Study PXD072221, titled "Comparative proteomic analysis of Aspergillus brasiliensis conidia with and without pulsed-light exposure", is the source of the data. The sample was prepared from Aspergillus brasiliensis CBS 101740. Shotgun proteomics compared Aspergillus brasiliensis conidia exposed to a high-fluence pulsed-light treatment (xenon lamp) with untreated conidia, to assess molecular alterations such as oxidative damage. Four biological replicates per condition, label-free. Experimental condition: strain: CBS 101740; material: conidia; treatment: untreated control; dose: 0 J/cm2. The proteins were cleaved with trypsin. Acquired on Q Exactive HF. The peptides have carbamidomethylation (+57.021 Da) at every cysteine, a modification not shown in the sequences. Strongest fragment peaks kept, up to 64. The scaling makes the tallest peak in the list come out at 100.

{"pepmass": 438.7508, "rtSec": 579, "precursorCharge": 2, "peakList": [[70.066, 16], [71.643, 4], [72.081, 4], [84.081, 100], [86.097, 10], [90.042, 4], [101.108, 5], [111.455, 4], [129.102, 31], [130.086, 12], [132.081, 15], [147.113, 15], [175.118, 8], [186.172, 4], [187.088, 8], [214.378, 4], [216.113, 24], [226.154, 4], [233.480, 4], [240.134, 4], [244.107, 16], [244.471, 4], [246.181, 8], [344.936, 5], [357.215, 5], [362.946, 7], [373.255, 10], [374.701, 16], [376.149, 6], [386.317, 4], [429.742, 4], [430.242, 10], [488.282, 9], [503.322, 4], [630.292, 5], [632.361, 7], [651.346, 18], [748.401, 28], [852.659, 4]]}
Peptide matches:
* KPYDVVR | 99%
PTMs: none | Calculated monoisotopic mass: 875.4865 Da | Explained intensity: 51% | Backbone bonds with an ion: 5 of 6 | Protein: Fimbrin (ASPBRDRAFT_59044, A0A1L9U7G7) | Protein positions: 54-60 | Taxon: Aspergillus brasiliensis | Observed mass: 875.487 Da | Order not shown by the fragments: none
Peak assignments: 70.066 -> imm P, 72.081 -> imm V, 84.081 -> imm K-NH3, 101.108 -> a1, 175.118 -> y1, 226.154 -> b2, 373.255 -> y3, 374.701 -> y6²⁺, 376.149 -> int PYD, 429.742 -> precursor-H2O²⁺, 488.282 -> y4, 651.346 -> y5, 748.401 -> y6